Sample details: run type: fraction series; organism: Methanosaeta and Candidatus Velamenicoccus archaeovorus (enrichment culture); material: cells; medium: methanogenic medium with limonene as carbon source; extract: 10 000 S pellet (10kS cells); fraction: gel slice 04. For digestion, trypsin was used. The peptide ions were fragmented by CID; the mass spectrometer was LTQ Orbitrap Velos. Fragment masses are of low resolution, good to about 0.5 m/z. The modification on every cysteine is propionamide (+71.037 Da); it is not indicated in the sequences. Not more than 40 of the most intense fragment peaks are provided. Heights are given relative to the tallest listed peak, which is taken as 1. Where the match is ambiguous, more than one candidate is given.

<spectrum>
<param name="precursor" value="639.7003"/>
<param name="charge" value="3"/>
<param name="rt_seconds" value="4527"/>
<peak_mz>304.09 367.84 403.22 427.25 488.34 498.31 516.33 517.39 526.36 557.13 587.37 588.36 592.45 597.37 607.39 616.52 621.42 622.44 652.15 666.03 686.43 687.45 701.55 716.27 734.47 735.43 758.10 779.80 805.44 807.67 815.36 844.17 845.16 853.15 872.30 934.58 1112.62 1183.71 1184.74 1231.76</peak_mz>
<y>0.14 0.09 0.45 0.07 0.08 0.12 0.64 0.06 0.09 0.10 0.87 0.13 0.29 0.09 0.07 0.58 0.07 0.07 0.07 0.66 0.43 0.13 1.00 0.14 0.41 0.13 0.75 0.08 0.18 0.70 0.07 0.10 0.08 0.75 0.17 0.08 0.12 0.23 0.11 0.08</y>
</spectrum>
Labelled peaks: [(304.09, "y2"), (403.22, "y3"), (516.33, "y4"), (734.47, "y6"), (367.84, "y6++"), (805.44, "y7"), (934.58, "y8"), (1231.76, "y11"), (616.52, "y11++"), (779.80, "y15++"), (853.15, "y16++"), (488.34, "b5"), (686.43, "b7"), (1112.62, "b11"), (557.13, "b11++"), (1183.71, "b12"), (592.45, "b12++"), (701.55, "b14++"), (758.10, "b15++"), (807.67, "b16++"), (872.30, "b17++"), (498.31, "y4-H2O"), (607.39, "y11-H2O++"), (844.17, "y16-H2O++"), (587.37, "y5 or b6"), (666.03, "y12++ or b13++"), (517.39, "y4 iso1"), (687.45, "b7 iso1"), (735.43, "y6 iso1"), (1184.74, "b12 iso1")]
Interpretation: LVFGAVVPSLEAFALVER (99%)
Elemental formula: C91H145N21O24; Mass error: +1.0 ppm; Matched intensity: 92%; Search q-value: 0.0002; Observed mass: 1916.079 Da; Stretches of unproven order: L1-V2, G4-A5, P8-L10, F13-A14